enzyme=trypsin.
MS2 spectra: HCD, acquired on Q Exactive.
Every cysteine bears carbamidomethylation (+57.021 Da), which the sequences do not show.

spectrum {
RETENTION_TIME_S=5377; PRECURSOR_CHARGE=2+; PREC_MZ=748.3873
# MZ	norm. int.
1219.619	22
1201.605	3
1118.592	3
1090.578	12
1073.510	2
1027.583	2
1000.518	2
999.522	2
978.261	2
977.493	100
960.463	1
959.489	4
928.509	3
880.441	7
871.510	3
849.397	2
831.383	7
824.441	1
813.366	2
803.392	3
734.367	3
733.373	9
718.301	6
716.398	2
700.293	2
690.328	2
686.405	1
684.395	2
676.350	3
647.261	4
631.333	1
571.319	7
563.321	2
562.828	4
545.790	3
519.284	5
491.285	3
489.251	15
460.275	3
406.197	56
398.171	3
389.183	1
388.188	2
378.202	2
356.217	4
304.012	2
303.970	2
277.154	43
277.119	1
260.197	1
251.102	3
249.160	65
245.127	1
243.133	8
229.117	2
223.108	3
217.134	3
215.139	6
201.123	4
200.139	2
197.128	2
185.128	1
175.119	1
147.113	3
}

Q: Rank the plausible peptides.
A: YIELPFGSEEALK (99%)

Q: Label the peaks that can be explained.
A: y1 (147.11); internal-AL (185.13); internal-IE-CO (215.14); internal-PF-CO (217.13); internal-IE (243.13); internal-PF (245.13); a2 (249.16); y2 (260.20); b2 (277.15); internal-IEL (356.22); a3 (378.20); b3-H2O (388.19); internal-PFGS (389.18); b3 (406.20); y4 (460.28); y9 2+ (489.25); a4 (491.29); b4 (519.28); y10 2+ (545.79); y6 (676.35); y7 (733.37); y8 (880.44); y9-H2O (959.49); y9-NH3 (960.46); y9 (977.49); y10 (1090.58); y11-H2O (1201.61); y11 (1219.62)